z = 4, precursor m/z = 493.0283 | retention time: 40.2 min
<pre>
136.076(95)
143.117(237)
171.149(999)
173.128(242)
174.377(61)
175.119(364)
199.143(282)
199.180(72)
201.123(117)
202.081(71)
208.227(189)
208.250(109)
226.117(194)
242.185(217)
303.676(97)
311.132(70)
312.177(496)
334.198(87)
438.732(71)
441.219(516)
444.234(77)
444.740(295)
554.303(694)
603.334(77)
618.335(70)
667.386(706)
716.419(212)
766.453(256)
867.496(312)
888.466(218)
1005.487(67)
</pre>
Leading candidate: VVSNKMDKTVTVLIEHR
Probability correct: 99%
Runners-up: none in contention
Modifications: none
Error: +0.7 ppm
Backbone bonds with an ion: 8 of 16
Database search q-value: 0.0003
Protein match: Small ribosomal subunit protein uS17 (rpsQ, A0A2S8IPS7)
Measured neutral mass: 1968.084 Da
Stretches of unproven order: S3-V10
Ion assignments:
- y1+, 175.119
- y2+, 312.177
- y3+, 441.219
- y4+, 554.303
- y5+, 667.386
- y5++, 334.198
- y6+, 766.453
- y7+, 867.496
- b2+, 199.143
- a2+, 171.149
- TV-CO internal, 173.128
- TV internal, 201.123
- SN internal, 202.081

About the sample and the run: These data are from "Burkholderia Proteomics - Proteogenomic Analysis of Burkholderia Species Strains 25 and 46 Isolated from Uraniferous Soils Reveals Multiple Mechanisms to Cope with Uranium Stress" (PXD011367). Sample origin: Burkholderia sp. H5.7(2011). Recorded for this sample: strain: SRS-46; genome: SAMN08567954; material: cells; treatment: untreated (no uranium); dose: 0 µM uranium; time: 1 day; medium: 4 M medium with 0.04% yeast extract. Proteins were subjected to digestion with trypsin. Mass spectrometer used: Q Exactive.